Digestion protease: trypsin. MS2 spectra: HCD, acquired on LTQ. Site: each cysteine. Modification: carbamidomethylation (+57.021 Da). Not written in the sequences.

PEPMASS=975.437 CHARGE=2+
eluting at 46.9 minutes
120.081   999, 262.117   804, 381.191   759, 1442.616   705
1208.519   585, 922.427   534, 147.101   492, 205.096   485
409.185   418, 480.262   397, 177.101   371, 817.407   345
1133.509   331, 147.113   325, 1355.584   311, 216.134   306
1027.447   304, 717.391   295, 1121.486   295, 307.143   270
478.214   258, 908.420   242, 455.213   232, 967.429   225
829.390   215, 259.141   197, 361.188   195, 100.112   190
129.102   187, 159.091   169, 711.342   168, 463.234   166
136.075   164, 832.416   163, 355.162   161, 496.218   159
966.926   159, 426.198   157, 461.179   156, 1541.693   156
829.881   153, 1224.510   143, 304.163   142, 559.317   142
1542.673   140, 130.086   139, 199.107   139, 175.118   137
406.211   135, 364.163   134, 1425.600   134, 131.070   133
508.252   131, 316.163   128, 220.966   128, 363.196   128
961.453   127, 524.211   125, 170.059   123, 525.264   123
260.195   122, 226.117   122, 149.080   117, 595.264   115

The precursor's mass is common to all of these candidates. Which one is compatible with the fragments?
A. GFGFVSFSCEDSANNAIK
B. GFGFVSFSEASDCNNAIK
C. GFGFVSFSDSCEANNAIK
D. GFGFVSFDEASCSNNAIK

It's A: GFGFVSFSCEDSANNAIK. Tally of matched b and y ions: 16 for A, 13 for B, 13 for C and 11 for D.

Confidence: 99%
Annotation: 120.081 Imm-F, 129.102 y(1)-H2O, 130.086 y(1)-NH3, 147.113 y(1), 177.101 a(2), 205.096 b(2), 260.195 y(2), 262.117 b(3), 304.163 GFV internal, 381.191 a(4), 409.185 b(4), 480.262 a(5), 508.252 b(5), 559.317 y(5), 717.391 y(7), 829.390 b(8), 832.416 y(8), 961.453 y(9), 966.926 parent-NH3 2+, 967.429 parent-NH3 2+ isotope, 1121.486 y(10), 1208.519 y(11), 1355.584 y(12), 1425.600 y(13)-NH3, 1442.616 y(13), 1541.693 y(14)